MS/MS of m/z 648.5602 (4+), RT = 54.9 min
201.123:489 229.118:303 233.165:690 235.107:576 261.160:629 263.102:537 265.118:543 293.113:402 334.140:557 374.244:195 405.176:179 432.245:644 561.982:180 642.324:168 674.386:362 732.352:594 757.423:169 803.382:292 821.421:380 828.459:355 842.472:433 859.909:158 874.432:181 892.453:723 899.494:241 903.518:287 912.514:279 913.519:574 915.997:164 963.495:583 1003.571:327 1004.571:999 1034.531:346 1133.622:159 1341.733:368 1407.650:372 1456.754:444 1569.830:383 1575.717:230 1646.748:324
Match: no reliable match
Neutral mass: 2590.212 Da

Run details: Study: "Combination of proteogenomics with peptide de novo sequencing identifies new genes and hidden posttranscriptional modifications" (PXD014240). The sample analysed here came from Sordaria macrospora. Recorded for this sample: strain: R19027 (wild type); genotype: wild type; genome: PRJNA391581; material: mycelium; time: 7 days; medium: BMM liquid medium; method: trypsin digestion, pH 8. Proteins were subjected to digestion with trypsin.